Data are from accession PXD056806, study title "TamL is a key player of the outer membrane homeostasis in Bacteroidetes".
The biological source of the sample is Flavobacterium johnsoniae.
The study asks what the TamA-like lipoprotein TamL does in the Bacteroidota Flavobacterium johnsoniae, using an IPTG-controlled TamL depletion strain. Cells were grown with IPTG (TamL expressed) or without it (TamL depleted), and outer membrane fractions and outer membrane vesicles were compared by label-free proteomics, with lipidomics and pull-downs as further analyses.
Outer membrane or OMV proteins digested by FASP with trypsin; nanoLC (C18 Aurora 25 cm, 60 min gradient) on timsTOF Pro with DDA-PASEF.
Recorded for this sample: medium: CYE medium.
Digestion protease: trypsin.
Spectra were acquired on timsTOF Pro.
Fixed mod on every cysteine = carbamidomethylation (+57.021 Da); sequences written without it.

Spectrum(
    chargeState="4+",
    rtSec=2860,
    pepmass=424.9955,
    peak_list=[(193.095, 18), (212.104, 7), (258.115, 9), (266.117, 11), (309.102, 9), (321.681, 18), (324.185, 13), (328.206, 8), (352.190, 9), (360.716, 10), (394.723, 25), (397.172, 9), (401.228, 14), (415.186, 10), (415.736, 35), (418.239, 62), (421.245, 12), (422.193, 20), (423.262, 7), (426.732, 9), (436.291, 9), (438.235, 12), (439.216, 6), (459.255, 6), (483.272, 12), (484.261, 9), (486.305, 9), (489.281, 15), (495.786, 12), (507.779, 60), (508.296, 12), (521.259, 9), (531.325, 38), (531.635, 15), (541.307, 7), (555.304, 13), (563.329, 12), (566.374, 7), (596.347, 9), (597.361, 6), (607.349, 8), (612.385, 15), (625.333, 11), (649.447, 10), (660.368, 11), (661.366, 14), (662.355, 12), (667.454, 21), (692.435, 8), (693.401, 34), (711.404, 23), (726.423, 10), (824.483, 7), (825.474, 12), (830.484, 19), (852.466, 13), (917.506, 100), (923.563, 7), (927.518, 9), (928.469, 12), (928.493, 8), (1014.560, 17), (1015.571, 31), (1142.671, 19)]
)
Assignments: 917.506 [y8]; 418.239 [y3]; 507.779 [y9^2]; 531.325 [y4]; 415.736 [y7^2]; 830.484 [y7]; 1142.671 [y10]; 321.681 [y5-18^2]; 1014.560 [y9]; 555.304 [b5]; 438.235 [b4-18]; 508.296 [b14^3]; 660.368 [y5]; 439.216 [b4-17]; 459.255 [y8^2]
Proposed sequence: NVELVKPSGLELKDR (high)
Formula: C74H129N21O24
Calculated monoisotopic mass: 1695.9519 Da
Share of listed intensity explained: 42%
Order taken from the database: N1-V5, G9-L10, K13-D14